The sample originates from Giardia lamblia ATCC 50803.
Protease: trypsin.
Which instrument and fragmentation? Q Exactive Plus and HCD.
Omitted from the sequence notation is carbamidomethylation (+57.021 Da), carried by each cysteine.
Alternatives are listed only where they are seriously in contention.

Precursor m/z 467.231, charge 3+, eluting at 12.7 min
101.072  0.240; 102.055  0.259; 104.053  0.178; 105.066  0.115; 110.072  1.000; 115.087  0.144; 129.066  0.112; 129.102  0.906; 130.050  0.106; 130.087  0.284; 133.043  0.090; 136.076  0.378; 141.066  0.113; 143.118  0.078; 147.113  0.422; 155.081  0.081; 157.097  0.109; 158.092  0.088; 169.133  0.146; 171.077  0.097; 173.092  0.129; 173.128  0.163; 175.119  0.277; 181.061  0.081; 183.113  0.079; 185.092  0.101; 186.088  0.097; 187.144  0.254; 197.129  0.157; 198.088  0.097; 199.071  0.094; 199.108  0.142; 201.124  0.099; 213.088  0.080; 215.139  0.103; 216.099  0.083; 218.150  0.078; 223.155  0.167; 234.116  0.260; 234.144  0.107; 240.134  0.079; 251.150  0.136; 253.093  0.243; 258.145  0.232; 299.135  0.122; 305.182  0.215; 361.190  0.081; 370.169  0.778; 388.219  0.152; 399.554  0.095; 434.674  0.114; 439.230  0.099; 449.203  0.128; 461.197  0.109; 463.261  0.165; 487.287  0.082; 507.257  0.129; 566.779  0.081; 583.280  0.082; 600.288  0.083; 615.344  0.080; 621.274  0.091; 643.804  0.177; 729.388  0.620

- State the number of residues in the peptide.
  Length: 14 residues.

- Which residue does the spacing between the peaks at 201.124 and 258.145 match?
  The two peaks differ by 57.021; this matches glycine (G), residue mass 57.021.

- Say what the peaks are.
  H immonium	110.072
y1-18	129.102
y1	147.113
y1-17	130.087
E immonium	102.055
b3	258.145
y13^2+	643.804
a2	173.128
y10^2+	507.257
y2	234.144
b2	201.124
y12^2+	600.288
y6	615.344
b2-18	183.113
b3-18	240.134

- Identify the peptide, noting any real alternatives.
  1. ISGESSSHNAPVSK	confident, 99%

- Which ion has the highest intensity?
  The peak at m/z 110.072 comes from H immonium, that is, the immonium ion of histidine.

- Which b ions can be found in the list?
  b2 and b3.

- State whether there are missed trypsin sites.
  No missed sites.